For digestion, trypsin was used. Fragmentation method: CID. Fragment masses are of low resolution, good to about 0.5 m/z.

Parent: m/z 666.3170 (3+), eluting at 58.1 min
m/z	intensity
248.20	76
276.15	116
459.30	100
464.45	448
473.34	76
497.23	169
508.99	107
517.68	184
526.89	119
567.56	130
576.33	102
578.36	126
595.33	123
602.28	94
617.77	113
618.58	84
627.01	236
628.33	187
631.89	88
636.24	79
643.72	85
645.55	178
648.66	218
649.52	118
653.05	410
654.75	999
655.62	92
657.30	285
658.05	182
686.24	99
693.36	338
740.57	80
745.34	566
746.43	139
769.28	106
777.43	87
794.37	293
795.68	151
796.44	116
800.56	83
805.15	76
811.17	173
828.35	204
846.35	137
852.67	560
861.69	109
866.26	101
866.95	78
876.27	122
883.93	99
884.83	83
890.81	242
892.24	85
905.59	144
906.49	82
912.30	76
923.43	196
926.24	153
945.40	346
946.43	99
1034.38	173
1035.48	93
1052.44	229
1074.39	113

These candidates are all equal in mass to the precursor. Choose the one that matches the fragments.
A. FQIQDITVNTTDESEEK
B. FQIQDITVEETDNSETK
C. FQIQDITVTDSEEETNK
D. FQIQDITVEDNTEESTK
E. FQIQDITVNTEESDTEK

Choice B (FQIQDITVEETDNSETK).

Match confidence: almost certain, 99%
What each peak is:
578.36	y5
693.36	y6
794.37	y7
923.43	y8
1052.44	y9
526.89	y9^2+
576.33	y10^2+
627.01	y11^2+
805.15	y14^2+
861.69	y15^2+
276.15	b2
745.34	b6
846.35	b7
945.40	b8
473.34	b8^2+
1074.39	b9
602.28	b10^2+
653.05	b11^2+
811.17	b14^2+
852.67	y15-H2O^2+
828.35	b7-H2O
464.45	y4 or b8-H2O^2+
746.43	b6 13C
946.43	b8 13C